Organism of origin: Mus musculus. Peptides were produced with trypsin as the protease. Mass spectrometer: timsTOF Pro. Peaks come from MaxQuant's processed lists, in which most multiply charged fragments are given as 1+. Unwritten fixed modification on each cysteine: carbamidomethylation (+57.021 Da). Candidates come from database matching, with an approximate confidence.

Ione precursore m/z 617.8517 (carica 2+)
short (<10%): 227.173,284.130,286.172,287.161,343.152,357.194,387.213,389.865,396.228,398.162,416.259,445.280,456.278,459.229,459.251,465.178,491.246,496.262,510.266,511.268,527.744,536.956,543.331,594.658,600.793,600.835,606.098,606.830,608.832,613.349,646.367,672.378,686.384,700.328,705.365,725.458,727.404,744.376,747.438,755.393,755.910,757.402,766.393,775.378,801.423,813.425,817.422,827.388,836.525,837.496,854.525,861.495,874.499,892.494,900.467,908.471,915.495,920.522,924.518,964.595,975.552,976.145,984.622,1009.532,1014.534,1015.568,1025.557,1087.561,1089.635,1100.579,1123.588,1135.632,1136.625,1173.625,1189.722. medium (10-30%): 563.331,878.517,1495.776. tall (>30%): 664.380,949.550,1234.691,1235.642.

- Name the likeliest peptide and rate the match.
  #1 VWAK(+86.04)TFLQR: very likely, 90%

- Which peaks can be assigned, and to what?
  416.26 → y3
563.33 → y4
664.38 → y5
878.52 → y6
949.55 → y7
1135.63 → y8
357.19 → b3
672.38 → b5
646.37 → y5-H2O
861.50 → y6-NH3
801.42 → b6-H2O
915.50 → b7-NH3

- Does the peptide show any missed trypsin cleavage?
  There are none.

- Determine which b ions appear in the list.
  b3 and b5.

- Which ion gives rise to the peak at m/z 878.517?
  The signal at m/z 878.517 corresponds to y6, namely the last 6 residues (KTFLQR), charge 1+.

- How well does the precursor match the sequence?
  Error +1.5 ppm vs. calculated m/z 617.8508.